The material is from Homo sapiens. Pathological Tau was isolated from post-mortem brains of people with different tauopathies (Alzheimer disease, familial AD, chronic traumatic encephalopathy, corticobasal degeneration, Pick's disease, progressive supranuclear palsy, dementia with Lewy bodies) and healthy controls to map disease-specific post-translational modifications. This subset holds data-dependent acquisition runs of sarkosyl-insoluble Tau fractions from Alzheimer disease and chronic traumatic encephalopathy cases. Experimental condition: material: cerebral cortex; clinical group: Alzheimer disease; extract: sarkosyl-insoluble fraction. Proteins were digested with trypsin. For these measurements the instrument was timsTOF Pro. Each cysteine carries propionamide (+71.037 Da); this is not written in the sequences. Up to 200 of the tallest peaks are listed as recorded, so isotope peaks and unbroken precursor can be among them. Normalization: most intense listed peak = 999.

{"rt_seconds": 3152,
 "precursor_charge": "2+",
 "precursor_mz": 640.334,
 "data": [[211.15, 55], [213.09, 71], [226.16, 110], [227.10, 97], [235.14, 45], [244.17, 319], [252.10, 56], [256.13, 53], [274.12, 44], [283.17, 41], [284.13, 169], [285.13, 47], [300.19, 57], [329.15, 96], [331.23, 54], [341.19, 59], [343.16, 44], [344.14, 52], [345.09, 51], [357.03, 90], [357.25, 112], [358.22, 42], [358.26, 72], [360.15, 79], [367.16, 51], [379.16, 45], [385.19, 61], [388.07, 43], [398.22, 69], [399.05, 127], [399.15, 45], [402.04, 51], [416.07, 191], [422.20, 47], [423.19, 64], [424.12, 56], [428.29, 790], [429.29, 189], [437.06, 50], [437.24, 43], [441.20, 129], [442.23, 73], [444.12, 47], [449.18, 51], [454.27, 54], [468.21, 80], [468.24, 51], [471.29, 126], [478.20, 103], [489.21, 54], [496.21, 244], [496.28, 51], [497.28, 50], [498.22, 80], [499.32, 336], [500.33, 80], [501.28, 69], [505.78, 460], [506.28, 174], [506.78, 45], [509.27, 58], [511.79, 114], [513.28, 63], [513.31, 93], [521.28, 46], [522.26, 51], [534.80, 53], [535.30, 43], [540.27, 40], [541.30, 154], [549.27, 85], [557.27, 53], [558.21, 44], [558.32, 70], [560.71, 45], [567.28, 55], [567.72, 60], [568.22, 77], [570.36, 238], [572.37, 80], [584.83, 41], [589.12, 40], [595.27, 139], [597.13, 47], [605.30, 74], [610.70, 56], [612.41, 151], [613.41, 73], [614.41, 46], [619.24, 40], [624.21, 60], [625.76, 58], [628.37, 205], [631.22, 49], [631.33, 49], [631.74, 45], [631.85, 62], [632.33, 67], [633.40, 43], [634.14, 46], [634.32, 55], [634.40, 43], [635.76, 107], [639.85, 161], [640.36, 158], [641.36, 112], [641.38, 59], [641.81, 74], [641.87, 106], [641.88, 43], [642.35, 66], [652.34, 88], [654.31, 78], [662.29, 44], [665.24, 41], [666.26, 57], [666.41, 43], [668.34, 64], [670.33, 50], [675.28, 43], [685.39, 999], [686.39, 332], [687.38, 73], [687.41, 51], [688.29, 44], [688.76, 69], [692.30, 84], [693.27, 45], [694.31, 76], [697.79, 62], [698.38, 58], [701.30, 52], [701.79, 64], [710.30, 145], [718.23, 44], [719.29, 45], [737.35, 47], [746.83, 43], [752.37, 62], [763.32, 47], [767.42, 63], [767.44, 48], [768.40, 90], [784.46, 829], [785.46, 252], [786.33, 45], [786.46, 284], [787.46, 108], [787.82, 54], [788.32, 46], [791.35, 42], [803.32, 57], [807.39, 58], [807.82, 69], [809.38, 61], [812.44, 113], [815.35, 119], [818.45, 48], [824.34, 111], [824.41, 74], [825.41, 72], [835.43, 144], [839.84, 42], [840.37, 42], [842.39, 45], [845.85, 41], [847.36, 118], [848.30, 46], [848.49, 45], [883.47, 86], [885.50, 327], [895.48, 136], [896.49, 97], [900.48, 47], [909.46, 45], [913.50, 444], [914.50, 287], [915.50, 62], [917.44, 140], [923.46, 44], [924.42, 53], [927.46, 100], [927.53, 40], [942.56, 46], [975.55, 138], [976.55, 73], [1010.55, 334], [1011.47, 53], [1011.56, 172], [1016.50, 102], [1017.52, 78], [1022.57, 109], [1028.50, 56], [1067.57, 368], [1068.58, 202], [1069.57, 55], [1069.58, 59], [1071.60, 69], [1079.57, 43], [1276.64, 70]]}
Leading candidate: [+26.0157]-GEGPEVDVNLPK
Chance of being right: 85%
Mods: an acetaldehyde adduct on the N-terminus
Precursor neutral mass: 1278.653 Da
Order not shown by the fragments: G1-E2, P11-K12
Explained peaks:
| m/z | ion |
|---|---|
| 213.09 | b_2 |
| 226.16 | y_2-18 |
| 244.17 | y_2 |
| 252.10 | b_3-18 |
| 284.13 | int(EGP) |
| 329.15 | int(DVN) |
| 357.25 | y_3 |
| 367.16 | b_4 |
| 441.20 | int(PEVD) |
| 454.27 | y_4-17 |
| 471.29 | y_4 |
| 478.20 | b_5-18 |
| 496.21 | b_5 |
| 505.78 | y_9^2 |
| 506.28 | y_9^2 iso1 |
| 506.78 | y_9^2 iso2 |
| 540.27 | int(PEVDV) |
| 567.28 | a_6 |
| 570.36 | y_5 |
| 595.27 | b_6 |
| 631.33 | parent-18^2 |
| 654.31 | int(PEVDVN) |
| 685.39 | y_6 |
| 686.39 | y_6 iso1 |
| 710.30 | b_7 |
| 767.44 | y_7-17 |
| 784.46 | y_7 |
| 785.46 | y_7 iso1 |
| 895.48 | y_8-18 |
| 913.50 | y_8 |
| 914.50 | y_8 iso1 |
| 1010.55 | y_9 |
| 1011.56 | y_9 iso1 |
| 1067.57 | y_10 |
| 1068.58 | y_10 iso1 |
| 1069.58 | y_10 iso2 |